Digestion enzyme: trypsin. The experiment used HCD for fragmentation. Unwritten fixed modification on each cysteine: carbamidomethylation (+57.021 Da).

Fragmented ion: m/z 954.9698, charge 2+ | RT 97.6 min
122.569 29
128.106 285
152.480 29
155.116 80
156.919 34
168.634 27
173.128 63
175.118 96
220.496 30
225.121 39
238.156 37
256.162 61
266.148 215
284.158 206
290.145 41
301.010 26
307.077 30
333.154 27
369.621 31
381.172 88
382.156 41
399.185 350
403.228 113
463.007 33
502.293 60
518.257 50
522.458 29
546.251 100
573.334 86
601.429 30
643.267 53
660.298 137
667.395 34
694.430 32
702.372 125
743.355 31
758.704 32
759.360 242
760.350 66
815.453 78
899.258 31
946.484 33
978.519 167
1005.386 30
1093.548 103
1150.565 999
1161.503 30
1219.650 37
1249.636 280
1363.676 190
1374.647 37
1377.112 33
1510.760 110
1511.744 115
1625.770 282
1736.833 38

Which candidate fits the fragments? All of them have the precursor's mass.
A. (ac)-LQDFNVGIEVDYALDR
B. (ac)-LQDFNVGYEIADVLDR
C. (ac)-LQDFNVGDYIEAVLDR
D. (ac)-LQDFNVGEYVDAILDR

Pick C, (ac)-LQDFNVGDYIEAVLDR. Matched b and y fragment ions: 14 for A, 15 for B, 19 for C and 15 for D.

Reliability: 99%
What each peak is: a1 (128.106), y1 (175.118), a2 (256.162), b2-H2O (266.148), b2 (284.158), y2 (290.145), b3-H2O (381.172), b3-NH3 (382.156), b3 (399.185), y3 (403.228), y4 (502.293), a4 (518.257), b4 (546.251), y5 (573.334), b5-NH3 (643.267), b5 (660.298), y6 (702.372), b6 (759.360), y7 (815.453), y8 (978.519), y9 (1093.548), y10 (1150.565), y11 (1249.636), y12 (1363.676), y13 (1510.760), y14 (1625.770)